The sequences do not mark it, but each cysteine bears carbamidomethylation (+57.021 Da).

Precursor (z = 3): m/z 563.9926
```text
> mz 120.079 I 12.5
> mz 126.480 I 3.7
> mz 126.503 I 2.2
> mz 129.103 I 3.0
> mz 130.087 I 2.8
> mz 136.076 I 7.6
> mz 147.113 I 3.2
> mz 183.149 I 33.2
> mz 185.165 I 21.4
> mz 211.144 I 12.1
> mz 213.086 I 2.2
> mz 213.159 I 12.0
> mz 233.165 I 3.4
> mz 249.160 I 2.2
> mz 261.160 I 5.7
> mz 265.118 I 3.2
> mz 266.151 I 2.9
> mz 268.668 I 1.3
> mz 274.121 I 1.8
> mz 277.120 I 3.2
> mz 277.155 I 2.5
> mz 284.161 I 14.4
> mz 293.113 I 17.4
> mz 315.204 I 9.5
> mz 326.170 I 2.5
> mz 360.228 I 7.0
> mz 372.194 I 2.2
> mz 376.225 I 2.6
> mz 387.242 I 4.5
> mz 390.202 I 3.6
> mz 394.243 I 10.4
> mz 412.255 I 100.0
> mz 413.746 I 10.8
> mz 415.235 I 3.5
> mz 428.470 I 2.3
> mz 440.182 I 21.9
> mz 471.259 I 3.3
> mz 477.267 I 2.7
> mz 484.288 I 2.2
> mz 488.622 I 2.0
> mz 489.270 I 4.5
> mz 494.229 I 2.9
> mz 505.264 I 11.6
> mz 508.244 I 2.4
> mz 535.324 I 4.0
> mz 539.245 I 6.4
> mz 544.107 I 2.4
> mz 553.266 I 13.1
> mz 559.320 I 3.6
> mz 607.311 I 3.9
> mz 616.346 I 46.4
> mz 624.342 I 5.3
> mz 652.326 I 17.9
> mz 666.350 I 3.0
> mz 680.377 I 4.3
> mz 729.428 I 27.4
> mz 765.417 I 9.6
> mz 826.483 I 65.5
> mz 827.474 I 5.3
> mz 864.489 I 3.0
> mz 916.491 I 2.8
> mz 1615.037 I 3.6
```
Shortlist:
* VIYEFLVPLGFPPAK [near certain]
Mods: none
Matched intensity: 86%
Cleavages seen: 12 of 14
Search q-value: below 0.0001
Organism: Sordaria macrospora
Precursor neutral mass: 1688.956 Da
Annotated peaks: 147.113 y1 +K, 315.204 y3 +PA, 412.255 y4 +P, 559.320 y5 +F, 616.346 y6 +G, 729.428 y7 +L, 826.483 y8 +P, 413.746 y8^2, 213.159 b2 +VI, 376.225 b3 +Y, 505.264 b4 +E, 652.326 b5 +F, 765.417 b6 +L, 864.489 b7 +V, 129.103 y1-H2O, 130.087 y1-NH3, 394.243 y4-H2O, 185.165 a2, 477.267 a4, 624.342 a5, 183.149 int. PL-CO, 211.144 int. PL, 233.165 int. FL-CO, 249.160 int. IY-CO, 261.160 int. FL, 265.118 int. YE-CO, 266.151 int. PPA, 277.120 int. EF, 277.155 int. IY, 293.113 int. YE, 360.228 int. FLV, 372.194 int. EFL-H2O, 390.202 int. EFL, 415.235 int. PLGF, 440.182 int. YEF, 489.270 int. EFLV, 553.266 int. IYEF, 120.079 immonium F, 136.076 immonium Y

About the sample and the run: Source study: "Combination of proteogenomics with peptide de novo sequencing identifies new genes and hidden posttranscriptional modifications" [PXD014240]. The sample was sourced from Sordaria macrospora. The protein sample was treated with trypsin for digestion.